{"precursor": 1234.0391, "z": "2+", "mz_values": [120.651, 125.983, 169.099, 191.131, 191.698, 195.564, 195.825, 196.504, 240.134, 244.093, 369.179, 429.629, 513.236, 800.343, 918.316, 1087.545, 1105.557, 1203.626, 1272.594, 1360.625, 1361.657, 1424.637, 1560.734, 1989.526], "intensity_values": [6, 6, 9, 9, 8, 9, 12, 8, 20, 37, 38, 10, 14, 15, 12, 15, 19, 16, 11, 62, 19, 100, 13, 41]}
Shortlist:
1. DQPAAEGSSEAPQNM(ox)WSEEFIK (0.60)
Annotation: {"1424.64": "y11", "369.18": "internal PAAE", "244.09": "b2", "240.13": "internal PAA", "1560.73": "y13-CH4SO"}

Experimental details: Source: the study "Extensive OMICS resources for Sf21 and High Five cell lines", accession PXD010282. The study covers Spodoptera frugiperda and Trichoplusia ni. The sample: strain: High Five; material: cells; extract: tryptic peptides, high pH reversed-phase prefractionated; method: MaxQuant Andromeda peak list, HCD FTMS. The protease used was trypsin. Fragment m/z values are singly charged equivalents where a charge could be assigned, and as recorded otherwise.